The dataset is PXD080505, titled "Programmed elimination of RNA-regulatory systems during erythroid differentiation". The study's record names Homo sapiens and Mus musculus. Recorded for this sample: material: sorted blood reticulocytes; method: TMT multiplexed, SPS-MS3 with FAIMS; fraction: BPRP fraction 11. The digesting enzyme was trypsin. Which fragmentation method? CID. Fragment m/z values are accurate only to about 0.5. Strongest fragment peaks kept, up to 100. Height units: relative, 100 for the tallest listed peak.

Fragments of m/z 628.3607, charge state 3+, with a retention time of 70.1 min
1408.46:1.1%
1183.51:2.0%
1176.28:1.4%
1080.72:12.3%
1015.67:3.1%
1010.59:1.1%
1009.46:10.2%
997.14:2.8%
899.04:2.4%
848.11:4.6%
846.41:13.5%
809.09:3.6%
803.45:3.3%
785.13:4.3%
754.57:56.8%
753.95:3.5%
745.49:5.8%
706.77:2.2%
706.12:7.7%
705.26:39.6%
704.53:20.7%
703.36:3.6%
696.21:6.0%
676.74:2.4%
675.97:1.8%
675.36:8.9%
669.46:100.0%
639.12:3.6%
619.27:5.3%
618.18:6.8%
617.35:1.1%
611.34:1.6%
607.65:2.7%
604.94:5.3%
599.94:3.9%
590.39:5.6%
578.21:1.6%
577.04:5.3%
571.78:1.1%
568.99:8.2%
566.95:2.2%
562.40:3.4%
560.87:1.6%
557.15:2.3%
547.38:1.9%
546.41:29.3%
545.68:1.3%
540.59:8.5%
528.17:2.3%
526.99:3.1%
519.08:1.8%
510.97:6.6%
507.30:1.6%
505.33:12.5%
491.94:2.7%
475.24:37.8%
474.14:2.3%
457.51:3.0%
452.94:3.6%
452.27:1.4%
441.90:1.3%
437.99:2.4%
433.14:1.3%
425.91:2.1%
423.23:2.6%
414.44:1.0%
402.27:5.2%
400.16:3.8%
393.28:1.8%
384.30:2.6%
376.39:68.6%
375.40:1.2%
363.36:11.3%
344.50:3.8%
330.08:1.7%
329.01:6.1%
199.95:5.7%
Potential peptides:
  [TMT6plex]-LFQVEYAQEAVK[TMT6plex] | 99%
Precursor mass error: -0.2 ppm; Share of listed intensity explained: 69%; Cleavages seen: 8 of 11; Specificity: one end was not made by the enzyme; Order not fixed by the main ion series: L1-Q3, V4-E5
Interpreted peaks: b9²⁺ (669.46) | y1 (376.39) | b11²⁺ (754.57) | b10²⁺ (705.26) | y2 (475.24) | y3 (546.41) | b5 (846.41) | b6²⁺ (505.33) | b7 (1080.72) | b6 (1009.46) | y4 (675.36) | b7²⁺ (540.59) | b3 (618.18) | b11-H2O²⁺ (745.49) | a3 (590.39) | b8²⁺ (604.94) | y5²⁺ (402.27) | y5 (803.45) | y6²⁺ (437.99) | y3 M+1 (547.38) | b6 M+1 (1010.59)